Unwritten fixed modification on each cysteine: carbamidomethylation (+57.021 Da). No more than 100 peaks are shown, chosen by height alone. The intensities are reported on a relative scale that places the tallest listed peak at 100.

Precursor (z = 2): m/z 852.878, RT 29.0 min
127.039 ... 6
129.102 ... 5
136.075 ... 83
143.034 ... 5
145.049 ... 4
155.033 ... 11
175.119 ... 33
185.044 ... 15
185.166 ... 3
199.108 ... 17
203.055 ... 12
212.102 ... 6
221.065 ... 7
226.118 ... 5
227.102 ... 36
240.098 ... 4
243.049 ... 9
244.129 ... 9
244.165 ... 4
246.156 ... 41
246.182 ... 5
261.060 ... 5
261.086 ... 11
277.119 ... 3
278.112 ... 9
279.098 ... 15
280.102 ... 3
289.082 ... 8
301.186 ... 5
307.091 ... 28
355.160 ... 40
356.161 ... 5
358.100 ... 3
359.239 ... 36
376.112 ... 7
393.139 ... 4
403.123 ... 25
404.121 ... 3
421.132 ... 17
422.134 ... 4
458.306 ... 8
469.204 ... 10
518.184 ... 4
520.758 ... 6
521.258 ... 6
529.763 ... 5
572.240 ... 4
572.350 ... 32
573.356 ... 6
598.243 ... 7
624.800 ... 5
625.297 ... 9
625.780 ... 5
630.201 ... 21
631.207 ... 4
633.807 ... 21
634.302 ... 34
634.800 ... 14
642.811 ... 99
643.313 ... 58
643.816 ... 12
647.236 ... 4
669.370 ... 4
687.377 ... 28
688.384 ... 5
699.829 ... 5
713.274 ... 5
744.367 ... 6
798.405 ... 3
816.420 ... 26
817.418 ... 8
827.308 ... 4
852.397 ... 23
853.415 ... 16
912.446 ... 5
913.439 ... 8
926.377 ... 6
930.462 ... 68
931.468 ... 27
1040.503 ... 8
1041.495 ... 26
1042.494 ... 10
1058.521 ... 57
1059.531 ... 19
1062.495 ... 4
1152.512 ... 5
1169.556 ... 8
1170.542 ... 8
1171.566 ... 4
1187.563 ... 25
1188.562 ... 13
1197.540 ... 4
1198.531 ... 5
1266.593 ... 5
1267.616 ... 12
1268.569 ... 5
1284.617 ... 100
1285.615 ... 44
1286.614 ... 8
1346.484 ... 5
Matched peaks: Imm-Y at 136.08, y_1 at 175.12, int. PE-CO at 199.11, int. NP at 212.10, int. PE at 227.10, y_2 at 246.16, int. YN at 278.11, a_2 at 279.10, a_2 isotope at 280.10, b_2-H2O at 289.08, b_2 at 307.09, int. PEQ at 355.16, int. PEQ isotope at 356.16, y_3 at 359.24, a_3 at 393.14, b_3-H2O at 403.12, b_3 at 421.13, b_3 isotope at 422.13, y_4 at 458.31, int. NPEQ at 469.20, b_4 at 518.18, y_9-H2O++ at 520.76, y_9-H2O++ isotope at 521.26, y_9++ at 529.76, y_5 at 572.35, y_5 isotope at 573.36, int. PEQNE at 598.24, b_5-NH3 at 630.20, b_5-NH3 isotope at 631.21, y_11-H2O++ at 633.81, y_11-NH3++ at 634.30, y_11-NH3++ isotope at 634.80, y_11++ at 642.81, y_11++ isotope at 643.31, y_11++ 2nd isotope at 643.82, b_5 at 647.24, y_6-H2O at 669.37, y_6 at 687.38, y_6 isotope at 688.38, y_12++ at 699.83, int. PEQNED at 713.27, y_7-H2O at 798.41, y_7 at 816.42, y_7 isotope at 817.42, y_8-H2O at 912.45, y_8-NH3 at 913.44, y_8 at 930.46, y_8 isotope at 931.47, y_9-H2O at 1040.50, y_9-NH3 at 1041.50, y_9-NH3 isotope at 1042.49, y_9 at 1058.52, y_9 isotope at 1059.53, y_10-H2O at 1169.56, y_10-NH3 at 1170.54, y_10 at 1187.56, y_10 isotope at 1188.56, y_11-H2O at 1266.59, y_11 at 1284.62, y_11 isotope at 1285.62, y_11 2nd isotope at 1286.61
Possible peptides:
1. [Formyl]-DYNPEQNEDNVLAR | more likely than not, 70%
Precursor neutral mass: 1703.741 Da

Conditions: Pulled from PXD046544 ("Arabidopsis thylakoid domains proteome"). Source species: Arabidopsis thaliana. Sample conditions: strain: Col-0; genotype: wild type; material: thylakoid grana fraction. Digestion enzyme: trypsin. Data were collected with HCD fragmentation on Q Exactive.